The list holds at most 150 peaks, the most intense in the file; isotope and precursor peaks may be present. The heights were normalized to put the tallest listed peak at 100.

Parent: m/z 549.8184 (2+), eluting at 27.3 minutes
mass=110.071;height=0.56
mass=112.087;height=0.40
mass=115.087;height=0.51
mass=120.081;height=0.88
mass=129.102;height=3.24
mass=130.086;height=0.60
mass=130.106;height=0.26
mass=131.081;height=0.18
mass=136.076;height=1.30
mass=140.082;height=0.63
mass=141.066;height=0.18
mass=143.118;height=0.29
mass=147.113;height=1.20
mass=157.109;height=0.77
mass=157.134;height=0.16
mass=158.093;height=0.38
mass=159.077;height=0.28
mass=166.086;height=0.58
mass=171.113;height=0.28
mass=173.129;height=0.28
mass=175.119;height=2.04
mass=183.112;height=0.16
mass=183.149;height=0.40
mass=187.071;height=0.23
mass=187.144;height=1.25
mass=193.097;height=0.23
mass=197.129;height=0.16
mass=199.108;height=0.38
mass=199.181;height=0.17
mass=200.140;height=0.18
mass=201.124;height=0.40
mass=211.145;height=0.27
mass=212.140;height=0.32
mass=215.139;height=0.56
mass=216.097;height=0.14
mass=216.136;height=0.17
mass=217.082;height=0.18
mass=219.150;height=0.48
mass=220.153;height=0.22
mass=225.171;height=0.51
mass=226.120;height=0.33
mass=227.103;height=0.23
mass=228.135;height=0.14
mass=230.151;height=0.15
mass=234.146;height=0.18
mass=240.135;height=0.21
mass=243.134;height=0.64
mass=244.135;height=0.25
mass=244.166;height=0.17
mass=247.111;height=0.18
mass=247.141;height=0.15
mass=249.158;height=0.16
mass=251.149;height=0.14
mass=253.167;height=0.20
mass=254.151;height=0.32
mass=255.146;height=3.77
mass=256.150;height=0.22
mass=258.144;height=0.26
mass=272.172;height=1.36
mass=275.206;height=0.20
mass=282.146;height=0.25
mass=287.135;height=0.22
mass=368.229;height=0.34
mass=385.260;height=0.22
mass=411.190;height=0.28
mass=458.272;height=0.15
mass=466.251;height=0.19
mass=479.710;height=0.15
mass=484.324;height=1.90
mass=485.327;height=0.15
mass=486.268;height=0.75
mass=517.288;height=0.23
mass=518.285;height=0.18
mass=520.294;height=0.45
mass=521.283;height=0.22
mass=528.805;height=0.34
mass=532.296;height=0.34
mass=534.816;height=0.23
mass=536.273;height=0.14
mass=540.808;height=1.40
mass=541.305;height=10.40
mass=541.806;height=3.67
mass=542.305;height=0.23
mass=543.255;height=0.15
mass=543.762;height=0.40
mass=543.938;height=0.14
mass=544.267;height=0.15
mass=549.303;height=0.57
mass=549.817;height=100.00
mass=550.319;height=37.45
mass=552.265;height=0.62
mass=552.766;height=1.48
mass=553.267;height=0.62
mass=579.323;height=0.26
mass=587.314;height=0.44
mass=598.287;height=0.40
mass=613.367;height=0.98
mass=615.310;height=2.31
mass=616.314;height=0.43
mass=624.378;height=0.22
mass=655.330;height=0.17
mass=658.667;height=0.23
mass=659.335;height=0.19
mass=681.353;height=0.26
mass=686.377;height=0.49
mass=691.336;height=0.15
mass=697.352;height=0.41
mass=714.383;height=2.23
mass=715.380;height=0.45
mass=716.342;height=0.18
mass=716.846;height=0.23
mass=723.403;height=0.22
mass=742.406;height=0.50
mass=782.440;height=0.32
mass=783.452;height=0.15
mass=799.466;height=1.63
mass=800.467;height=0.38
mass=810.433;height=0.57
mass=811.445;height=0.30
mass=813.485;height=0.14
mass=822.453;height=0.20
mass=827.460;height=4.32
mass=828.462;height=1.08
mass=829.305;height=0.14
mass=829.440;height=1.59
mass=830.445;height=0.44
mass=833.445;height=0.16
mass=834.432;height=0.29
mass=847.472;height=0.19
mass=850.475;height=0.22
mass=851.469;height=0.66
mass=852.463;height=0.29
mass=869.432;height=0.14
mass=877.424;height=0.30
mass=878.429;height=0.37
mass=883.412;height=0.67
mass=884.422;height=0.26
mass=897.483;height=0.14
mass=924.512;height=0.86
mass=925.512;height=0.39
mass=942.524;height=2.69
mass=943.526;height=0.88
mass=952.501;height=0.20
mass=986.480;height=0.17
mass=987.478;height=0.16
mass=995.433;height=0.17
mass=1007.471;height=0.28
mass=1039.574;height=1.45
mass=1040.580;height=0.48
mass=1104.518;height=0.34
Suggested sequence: unknown
Precursor neutral mass: 1097.622 Da

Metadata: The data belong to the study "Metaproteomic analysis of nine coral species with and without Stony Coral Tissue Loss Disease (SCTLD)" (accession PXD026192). Recorded for this sample: organism: Meandrina meandrites; material: coral nubbin (tissue with skeleton). The enzyme used for digestion was trypsin. For these measurements the instrument was Orbitrap Fusion Lumos.